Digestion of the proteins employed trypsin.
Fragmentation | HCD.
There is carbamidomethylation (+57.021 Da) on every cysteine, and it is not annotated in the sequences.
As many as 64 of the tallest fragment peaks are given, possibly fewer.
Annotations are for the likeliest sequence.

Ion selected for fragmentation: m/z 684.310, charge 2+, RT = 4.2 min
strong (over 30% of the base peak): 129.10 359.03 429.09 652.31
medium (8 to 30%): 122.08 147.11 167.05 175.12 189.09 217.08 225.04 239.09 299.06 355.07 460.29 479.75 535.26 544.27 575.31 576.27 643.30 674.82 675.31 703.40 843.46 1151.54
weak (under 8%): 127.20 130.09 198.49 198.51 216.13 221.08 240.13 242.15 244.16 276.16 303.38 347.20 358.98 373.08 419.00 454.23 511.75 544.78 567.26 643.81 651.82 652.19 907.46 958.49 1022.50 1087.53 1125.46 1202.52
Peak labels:
  175.12 y1
  276.16 y2
  347.20 y3
  460.29 y4
  575.31 y5
  703.40 y6
  907.46 y8
  454.23 y8^2
  1022.50 y9
  511.75 y9^2
  1151.54 y10
  576.27 y10^2
  217.08 b2
  843.46 y8-CH4SO
  958.49 y9-CH4SO
  479.75 y9-CH4SO^2
  1087.53 y10-CH4SO
  544.27 y10-CH4SO^2
  567.26 y10-H2O^2
  189.09 a2
  652.31 precursor-CH4SO^2
  675.31 precursor-H2O^2
Best candidate: SEEDGM[+15.9949]KDLATR 99%
Matched intensity: 47%
Cleavages seen: 9 of 11
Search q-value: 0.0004
Observed mass: 1366.605 Da
Residues whose order the peaks leave open: S1-E2, G5-M6